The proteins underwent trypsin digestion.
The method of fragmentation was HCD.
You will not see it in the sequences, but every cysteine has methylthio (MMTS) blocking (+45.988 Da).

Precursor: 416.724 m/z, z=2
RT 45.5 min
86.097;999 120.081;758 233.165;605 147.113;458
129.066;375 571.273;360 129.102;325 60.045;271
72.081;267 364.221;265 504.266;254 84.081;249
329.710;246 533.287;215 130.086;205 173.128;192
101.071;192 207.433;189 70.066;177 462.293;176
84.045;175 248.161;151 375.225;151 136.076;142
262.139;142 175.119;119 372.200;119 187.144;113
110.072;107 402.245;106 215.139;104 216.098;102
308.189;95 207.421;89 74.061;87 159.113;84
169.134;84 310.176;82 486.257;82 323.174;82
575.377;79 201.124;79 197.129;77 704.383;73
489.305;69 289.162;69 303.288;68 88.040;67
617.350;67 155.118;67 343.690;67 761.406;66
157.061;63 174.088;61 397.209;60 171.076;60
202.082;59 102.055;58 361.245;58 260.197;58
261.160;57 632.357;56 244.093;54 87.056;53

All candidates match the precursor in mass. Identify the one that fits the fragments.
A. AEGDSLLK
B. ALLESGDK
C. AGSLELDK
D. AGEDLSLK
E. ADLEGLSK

Answer: C
Compare the matched b and y ions: 4 for A, 3 for B, 9 for C, 5 for D and 3 for E.

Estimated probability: 0.99
Ion assignments: [(147.113, "y1 +K"), (262.139, "y2 +D"), (375.225, "y3 +L"), (504.266, "y4 +E"), (617.350, "y5 +L"), (704.383, "y6 +S"), (761.406, "y7 +G"), (129.066, "b2 +AG"), (216.098, "b3 +S"), (129.102, "y1-H2O"), (130.086, "y1-NH3"), (486.257, "y4-H2O"), (343.690, "y6-H2O(2+)"), (372.200, "y7-H2O(2+)"), (101.071, "a2"), (60.045, "Imm-S"), (84.045, "Imm-E-H2O"), (84.081, "Imm-K-NH3"), (86.097, "Imm-L/I"), (88.040, "Imm-D"), (102.055, "Imm-E")]